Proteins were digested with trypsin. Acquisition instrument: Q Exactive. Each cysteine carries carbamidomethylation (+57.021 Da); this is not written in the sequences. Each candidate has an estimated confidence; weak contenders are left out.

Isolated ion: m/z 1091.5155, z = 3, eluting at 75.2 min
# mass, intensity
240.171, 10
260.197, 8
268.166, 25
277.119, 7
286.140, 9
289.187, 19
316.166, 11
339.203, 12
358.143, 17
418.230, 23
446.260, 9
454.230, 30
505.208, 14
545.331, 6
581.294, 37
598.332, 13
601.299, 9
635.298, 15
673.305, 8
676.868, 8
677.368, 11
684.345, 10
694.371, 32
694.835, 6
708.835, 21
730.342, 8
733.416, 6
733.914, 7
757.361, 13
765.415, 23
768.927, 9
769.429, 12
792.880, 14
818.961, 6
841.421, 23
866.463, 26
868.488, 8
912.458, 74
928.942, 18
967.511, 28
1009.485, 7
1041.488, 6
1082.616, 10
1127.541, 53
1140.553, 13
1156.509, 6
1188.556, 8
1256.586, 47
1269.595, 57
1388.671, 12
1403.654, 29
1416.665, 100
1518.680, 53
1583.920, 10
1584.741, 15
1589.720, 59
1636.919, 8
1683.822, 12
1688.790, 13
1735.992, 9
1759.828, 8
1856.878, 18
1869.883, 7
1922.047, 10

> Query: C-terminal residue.
Lysine (K)

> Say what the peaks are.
{"289.187": "y3 +AAK", "418.230": "y4 +E", "581.294": "y5 +Y", "765.415": "y7 +AL", "866.463": "y8 +T", "967.511": "y9 +T", "1127.541": "y10 +C", "1256.586": "y11 +E", "1403.654": "y12 +F", "1518.680": "y13 +D", "1589.720": "y14 +A", "1688.790": "y15 +V", "1759.828": "y16 +A", "1856.878": "y17 +P", "928.942": "y17^2", "286.140": "b3 +LDG", "841.421": "b8", "912.458": "b9 +A", "1140.553": "b11 +PM", "1269.595": "b12 +E", "635.298": "b12^2", "1416.665": "b13 +F", "708.835": "b13^2", "757.361": "b14^2 +P", "1584.741": "b15 +A", "792.880": "b15^2", "1683.822": "b16 +V", "1869.883": "b18 +AD", "1388.671": "a13", "268.166": "internal-PAV", "277.119": "internal-EF", "316.166": "internal-FAP", "339.203": "internal-PAVA", "358.143": "internal-PME", "454.230": "internal-PAVAD", "505.208": "internal-PMEF", "601.299": "internal-PAVADF", "673.305": "internal-PMEFPA"}

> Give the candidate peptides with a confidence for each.
LDGASLHFAPMEFPAVADFECTTALYEAAK, 99%

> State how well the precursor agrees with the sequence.
m/z calculated: 1091.5141. Resulting error: +1.2 ppm.

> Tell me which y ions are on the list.
y3, y4, y5, y7, y8, y9, y10, y11, y12, y13, y14, y15, y16 and y17.

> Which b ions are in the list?
b3, b8, b9, b11, b12, b13, b14, b15, b16 and b18.